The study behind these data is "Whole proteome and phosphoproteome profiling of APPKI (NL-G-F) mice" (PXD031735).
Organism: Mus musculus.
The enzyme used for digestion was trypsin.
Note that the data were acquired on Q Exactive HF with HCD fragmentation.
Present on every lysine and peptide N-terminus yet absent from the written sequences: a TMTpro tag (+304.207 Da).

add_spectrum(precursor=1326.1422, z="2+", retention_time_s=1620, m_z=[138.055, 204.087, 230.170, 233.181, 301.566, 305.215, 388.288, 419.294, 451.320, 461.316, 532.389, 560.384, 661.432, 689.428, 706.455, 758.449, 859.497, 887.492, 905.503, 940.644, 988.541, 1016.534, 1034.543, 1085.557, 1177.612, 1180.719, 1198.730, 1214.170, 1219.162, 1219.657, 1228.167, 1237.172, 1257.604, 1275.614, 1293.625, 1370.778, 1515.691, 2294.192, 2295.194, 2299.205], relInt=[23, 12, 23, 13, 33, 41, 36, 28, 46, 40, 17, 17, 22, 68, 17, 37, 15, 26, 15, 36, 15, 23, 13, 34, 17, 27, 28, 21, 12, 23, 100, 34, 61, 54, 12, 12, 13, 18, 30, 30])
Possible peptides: {"RVES[Phospho]EES[Phospho]GDEEGKK": "near certain"}
PTMs: phosphorylation on S4 and phosphorylation on S7; Calculated mass: 2650.2710 Da; Matched intensity: 39%; Protein match: Protein phosphatase 1 regulatory subunit 7 (Ppp1r7, Q3UM45); Position in protein: 21-34; Protein's organism: Mus musculus; Neutral mass: 2650.270 Da
What each peak is: 689.428 = b3, 451.320 = y1, 305.215 = intact tag, 461.316 = b1, 758.449 = b4-H3PO4, 940.644 = y3, 1198.730 = y5, 1180.719 = y5-H2O, 887.492 = b5-H3PO4, 1016.534 = b6-H3PO4, 661.432 = a3, 560.384 = b2, 532.389 = a2, 1370.778 = y7